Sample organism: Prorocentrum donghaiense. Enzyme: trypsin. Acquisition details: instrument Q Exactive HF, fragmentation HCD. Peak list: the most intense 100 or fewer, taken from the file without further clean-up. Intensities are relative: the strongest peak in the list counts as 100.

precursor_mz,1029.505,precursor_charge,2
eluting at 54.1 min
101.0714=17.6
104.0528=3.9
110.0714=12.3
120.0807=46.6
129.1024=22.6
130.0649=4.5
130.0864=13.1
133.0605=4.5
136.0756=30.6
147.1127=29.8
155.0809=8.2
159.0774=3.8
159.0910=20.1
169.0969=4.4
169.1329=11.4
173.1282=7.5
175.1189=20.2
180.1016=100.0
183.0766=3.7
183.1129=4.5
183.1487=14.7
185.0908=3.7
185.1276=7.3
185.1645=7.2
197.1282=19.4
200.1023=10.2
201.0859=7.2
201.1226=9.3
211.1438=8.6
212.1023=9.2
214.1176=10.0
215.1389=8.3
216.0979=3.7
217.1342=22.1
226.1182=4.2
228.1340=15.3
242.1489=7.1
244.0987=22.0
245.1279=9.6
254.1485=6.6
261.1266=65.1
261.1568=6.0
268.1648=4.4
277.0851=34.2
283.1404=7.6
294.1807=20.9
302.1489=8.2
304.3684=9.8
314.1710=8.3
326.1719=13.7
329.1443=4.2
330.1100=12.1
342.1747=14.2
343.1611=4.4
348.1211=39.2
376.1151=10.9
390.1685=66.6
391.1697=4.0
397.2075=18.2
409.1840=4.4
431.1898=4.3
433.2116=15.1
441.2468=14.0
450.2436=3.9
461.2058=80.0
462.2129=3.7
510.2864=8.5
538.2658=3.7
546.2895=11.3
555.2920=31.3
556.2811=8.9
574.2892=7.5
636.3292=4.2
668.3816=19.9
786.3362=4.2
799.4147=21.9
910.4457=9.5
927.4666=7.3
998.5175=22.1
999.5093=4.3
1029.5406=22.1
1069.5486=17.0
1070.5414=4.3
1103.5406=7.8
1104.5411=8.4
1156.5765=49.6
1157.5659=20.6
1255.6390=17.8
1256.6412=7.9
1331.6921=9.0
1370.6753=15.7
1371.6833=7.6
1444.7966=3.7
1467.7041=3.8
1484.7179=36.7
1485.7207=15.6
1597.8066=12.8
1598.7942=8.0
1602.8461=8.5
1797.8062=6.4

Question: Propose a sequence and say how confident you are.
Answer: IM[Oxidation]EAINDVSAAQMLNFFK (99%)

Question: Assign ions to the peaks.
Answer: 101.0714: imm(Q), 104.0528: imm(M), 120.0807: imm(F), 129.1024: y1-H2O, 130.0864: y1-NH3, 147.1127: y1, 159.0774: internal-SA, 183.0766: internal-EA-H2O, 185.1276: internal-AI, 197.1282: b2-CH4SO, 200.1023: internal-AQ, 201.0859: internal-EA, 228.1340: internal-IN, 261.1266: b2, 277.0851: internal-M[Oxidation]E, 294.1807: y2, 314.1710: internal-EAI, 326.1719: b3-CH4SO, 329.1443: internal-NDV, 330.1100: internal-M[Oxidation]EA-H2O, 343.1611: internal-IND, 348.1211: internal-M[Oxidation]EA, 390.1685: b3, 391.1697: b3+i, 397.2075: b4-CH4SO, 409.1840: internal-NFF, 433.2116: a4, 441.2468: y3, 461.2058: b4, 462.2129: b4+i, 538.2658: y4-NH3, 555.2920: y4, 556.2811: b5-H2O, 574.2892: b5, 668.3816: y5, 786.3362: b7-NH3, 799.4147: y6, 910.4457: y7-NH3, 927.4666: y7, 998.5175: y8, 1069.5486: y9, 1156.5765: y10, 1255.6390: y11, 1256.6412: y11+i, 1370.6753: y12, 1371.6833: y12+i, 1467.7041: y13-NH3, 1484.7179: y13, 1485.7207: y13+i, 1597.8066: y14

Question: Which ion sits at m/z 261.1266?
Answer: m/z 261.1266 = b2; the first 2 residues (IM), charge 1+.

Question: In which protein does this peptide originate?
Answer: Uncharacterized protein (PCOR1329_LOCUS36878, A0ABN9T9D8, Prorocentrum cordatum), residues 901 to 918; the same sequence is also encoded elsewhere (other genes: 1).

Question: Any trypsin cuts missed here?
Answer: Zero missed sites.